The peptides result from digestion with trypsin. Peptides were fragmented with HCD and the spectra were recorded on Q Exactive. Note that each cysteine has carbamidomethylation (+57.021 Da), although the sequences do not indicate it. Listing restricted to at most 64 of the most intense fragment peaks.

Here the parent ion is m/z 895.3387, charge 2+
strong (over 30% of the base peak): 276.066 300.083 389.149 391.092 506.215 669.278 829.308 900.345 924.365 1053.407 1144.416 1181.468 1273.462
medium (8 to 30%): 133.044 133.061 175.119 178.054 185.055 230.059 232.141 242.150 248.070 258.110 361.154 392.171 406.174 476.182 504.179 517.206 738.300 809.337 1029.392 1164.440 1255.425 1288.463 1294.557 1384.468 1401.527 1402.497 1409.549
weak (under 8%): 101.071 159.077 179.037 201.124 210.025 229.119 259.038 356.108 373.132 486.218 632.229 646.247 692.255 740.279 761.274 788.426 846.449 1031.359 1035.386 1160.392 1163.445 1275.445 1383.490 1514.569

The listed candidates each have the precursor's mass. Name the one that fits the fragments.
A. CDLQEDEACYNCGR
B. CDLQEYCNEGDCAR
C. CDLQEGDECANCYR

It is A, CDLQEDEACYNCGR. Matched b and y ion counts: 16 for A, 9 for B and 8 for C.

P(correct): 99%
Annotation: y1 = 175.119, y2 = 232.141, y3 = 392.171, y4 = 506.215, y5 = 669.278, y6 = 829.308, y7 = 900.345, y8 = 1029.392, y9 = 1144.416, y10 = 1273.462, y11 = 1401.527, b2 = 276.066, b3 = 389.149, b4 = 517.206, b5 = 646.247, b6 = 761.274, y11-H2O^2 = 692.255, a1 = 133.044, a2 = 248.070, a3 = 361.154, int(DL-CO) = 201.124, int(DL) = 229.119, int(LQ) = 242.150, int(QE) = 258.110, int(DLQE) = 486.218, imm Q = 101.071